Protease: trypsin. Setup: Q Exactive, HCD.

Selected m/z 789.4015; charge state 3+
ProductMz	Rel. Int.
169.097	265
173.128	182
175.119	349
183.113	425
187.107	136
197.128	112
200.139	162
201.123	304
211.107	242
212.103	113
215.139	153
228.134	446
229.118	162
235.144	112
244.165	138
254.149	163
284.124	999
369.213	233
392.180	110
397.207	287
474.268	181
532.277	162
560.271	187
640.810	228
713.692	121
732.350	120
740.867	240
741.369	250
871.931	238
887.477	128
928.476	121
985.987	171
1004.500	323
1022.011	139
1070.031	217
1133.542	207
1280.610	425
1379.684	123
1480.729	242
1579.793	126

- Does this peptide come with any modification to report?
  No reportable modification.

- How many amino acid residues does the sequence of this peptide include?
  Residue count: 21.

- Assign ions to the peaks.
  169.097 -> int. PA | 173.128 -> int. VT-CO | 175.119 -> y1 | 183.113 -> int. VT-H2O | 200.139 -> a2 | 201.123 -> int. VT | 211.107 -> b2-NH3 | 212.103 -> int. NP | 228.134 -> b2 | 229.118 -> int. DL | 284.124 -> int. PAD | 392.180 -> int. DLY | 397.207 -> int. PADL | 474.268 -> y4 | 560.271 -> int. PADLY | 640.810 -> y11++ | 713.692 -> y19+++ | 732.350 -> y6 | 740.867 -> y13++ | 741.369 -> y13++ isotope | 871.931 -> y15++ | 928.476 -> y16++ | 985.987 -> y17++ | 1004.500 -> y9 | 1070.031 -> y19++ | 1133.542 -> y10 | 1280.610 -> y11 | 1379.684 -> y12 | 1480.729 -> y13 | 1579.793 -> y14

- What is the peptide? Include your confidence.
  LNPADLYVTVFEGSKEEGLER (prob. 99%)